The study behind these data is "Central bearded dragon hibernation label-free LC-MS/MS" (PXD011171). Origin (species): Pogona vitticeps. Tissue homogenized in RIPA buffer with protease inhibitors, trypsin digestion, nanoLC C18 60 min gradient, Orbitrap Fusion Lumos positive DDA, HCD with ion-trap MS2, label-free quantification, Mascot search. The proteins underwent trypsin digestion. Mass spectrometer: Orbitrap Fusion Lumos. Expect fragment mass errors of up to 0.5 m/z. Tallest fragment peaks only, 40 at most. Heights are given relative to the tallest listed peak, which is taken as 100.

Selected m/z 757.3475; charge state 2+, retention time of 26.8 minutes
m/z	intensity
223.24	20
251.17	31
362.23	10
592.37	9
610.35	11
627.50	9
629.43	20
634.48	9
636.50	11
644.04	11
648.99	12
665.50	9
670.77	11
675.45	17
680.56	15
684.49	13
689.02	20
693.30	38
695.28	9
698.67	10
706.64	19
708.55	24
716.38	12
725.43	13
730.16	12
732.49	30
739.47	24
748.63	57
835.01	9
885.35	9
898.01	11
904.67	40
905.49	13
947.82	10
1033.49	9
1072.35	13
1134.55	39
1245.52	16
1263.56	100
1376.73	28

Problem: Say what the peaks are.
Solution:
* 675.45 = y5
* 904.67 = y7
* 1033.49 = y8
* 1134.55 = y9
* 1263.56 = y10
* 1376.73 = y11
* 689.02 = y11^2
* 251.17 = b2
* 610.35 = b5
* 684.49 = b11^2
* 1245.52 = y10-H2O
* 362.23 = b3-H2O
* 592.37 = b5-H2O
* 223.24 = a2
* 748.63 = parent-H2O^2
* 905.49 = y7 M+1

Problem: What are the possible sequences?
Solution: HLETENDEENRK (confidence 99%)

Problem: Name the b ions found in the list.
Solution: b2, b5 and b11.